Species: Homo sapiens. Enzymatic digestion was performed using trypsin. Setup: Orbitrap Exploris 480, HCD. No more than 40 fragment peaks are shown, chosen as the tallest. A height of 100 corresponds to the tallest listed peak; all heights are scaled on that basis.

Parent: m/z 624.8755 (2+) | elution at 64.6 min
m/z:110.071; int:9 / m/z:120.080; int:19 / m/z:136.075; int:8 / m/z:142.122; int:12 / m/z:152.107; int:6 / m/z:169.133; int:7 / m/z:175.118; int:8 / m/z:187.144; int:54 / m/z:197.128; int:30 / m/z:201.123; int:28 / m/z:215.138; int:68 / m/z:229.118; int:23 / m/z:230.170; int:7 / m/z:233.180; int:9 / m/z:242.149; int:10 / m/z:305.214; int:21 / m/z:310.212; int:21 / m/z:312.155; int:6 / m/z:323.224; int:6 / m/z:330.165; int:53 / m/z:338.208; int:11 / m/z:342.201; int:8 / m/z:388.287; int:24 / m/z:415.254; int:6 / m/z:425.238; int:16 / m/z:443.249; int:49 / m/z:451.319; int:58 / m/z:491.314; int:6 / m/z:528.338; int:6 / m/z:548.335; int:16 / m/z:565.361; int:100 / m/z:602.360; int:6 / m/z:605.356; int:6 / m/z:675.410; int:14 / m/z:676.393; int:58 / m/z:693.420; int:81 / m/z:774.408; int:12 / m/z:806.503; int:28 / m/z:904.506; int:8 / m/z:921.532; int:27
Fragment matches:
m/z 565.361: y2
m/z 693.420: y3
m/z 215.138: b2
m/z 676.393: y3-NH3
m/z 451.319: y1
m/z 187.144: a2
m/z 330.165: int(TLD)
m/z 443.249: b4
m/z 197.128: b2-H2O
m/z 806.503: y4
m/z 201.123: int(LD-CO)
m/z 921.532: y5
m/z 229.118: int(LD)
m/z 305.214: whole tag
m/z 310.212: b3-H2O
m/z 548.335: y2-NH3
m/z 425.238: b4-H2O
m/z 675.410: y3-H2O
m/z 242.149: int(IQ)
m/z 342.201: int(LDI)
m/z 904.506: y5-NH3
m/z 312.155: int(TLD-H2O)
m/z 415.254: a4
Peptide: LTLDIQNK(+304.21), confident, 99%
Modified residues: a TMTpro tag on K8
Elemental formula: C49[13C]7H98N12[15N]2O17
Precursor error: -3.6 ppm
Precursor neutral mass: 1247.736 Da